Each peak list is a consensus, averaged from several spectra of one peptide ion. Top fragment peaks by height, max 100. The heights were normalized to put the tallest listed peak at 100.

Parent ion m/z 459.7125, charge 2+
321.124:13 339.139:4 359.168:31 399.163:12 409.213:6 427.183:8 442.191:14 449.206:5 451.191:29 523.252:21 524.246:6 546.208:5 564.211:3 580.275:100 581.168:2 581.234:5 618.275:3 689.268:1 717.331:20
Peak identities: {"409.213": "y3 +AYR", "523.252": "y5 +GG", "580.275": "y6 +G", "717.331": "y7 +H", "359.168": "y7++", "339.139": "b3 +SNH", "581.234": "b7", "449.206": "y4-NH3", "321.124": "b3-H2O", "564.211": "b7-NH3", "451.191": "p-NH3++", "524.246": "y5 M+1"}
Candidate: SNHGGGAYR
Conf.: 99%
Alternative assignments: -
Calculated mass: 917.4104 Da; Order not fixed by the main ion series: S1-N2, Y8-R9

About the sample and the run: The sample comes from Zea mays. Fragmentation by CID.